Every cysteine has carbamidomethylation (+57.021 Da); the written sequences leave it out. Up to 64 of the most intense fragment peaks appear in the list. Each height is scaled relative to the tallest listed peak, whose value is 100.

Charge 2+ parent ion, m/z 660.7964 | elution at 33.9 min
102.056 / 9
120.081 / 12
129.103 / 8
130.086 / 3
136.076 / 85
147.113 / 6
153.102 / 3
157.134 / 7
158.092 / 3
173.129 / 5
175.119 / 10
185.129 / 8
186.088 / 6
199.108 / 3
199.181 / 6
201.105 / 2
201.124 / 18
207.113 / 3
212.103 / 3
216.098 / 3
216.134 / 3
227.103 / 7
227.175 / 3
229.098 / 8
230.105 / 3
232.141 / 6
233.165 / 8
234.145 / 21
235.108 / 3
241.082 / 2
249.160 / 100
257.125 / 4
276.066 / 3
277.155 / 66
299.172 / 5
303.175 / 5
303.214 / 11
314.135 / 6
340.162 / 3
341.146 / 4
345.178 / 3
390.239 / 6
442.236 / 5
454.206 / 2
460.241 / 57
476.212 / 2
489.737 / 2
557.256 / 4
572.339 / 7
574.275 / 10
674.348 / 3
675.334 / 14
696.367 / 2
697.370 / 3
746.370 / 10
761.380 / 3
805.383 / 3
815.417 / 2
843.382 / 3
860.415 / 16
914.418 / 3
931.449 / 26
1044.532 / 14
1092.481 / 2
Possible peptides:
  DLDDTSVVEDGR: high
Elemental formula: C52H85N15O25
Calculated mass: 1319.5841 Da
Error: -4.4 ppm
Share of listed intensity explained: 8%
Bonds covered: 6 of 11
Peak annotations: 102.056 [imm(E)] | 158.092 [y1-17] | 175.119 [y1] | 201.124 [a2] | 232.141 [y2] | 476.212 [y4] | 674.348 [y6] | 761.380 [y7] | 1092.481 [y10]

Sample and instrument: Taxon: Felis catus. Sample conditions: material: brain tissue; health: healthy. Cleavage enzyme: trypsin. Mass spectrometer: Q Exactive HF. Fragmentation method: HCD.